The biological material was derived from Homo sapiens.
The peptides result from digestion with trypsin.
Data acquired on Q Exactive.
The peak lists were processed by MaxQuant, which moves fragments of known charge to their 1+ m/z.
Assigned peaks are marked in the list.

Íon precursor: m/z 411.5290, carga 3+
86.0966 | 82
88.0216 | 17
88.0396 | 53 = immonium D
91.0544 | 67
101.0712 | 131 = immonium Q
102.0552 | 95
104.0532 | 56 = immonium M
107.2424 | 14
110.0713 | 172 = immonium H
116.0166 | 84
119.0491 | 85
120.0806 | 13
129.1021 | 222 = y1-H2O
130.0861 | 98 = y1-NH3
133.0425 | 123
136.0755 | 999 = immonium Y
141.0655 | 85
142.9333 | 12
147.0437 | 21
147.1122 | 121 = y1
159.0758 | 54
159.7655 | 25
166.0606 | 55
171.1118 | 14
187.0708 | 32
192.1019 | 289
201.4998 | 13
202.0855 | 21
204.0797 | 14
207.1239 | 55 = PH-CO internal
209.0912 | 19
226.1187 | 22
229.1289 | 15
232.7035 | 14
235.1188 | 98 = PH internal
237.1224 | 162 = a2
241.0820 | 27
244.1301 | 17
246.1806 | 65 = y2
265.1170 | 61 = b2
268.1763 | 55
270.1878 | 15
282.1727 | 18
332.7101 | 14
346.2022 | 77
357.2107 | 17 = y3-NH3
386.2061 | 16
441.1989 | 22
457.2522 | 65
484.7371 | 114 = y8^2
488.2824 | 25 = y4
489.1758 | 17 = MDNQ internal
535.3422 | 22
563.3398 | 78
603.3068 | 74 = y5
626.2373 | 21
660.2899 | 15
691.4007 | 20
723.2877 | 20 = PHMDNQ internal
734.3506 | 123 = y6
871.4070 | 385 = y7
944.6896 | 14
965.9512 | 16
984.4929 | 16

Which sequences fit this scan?
YTPHMDNQVK - 0.99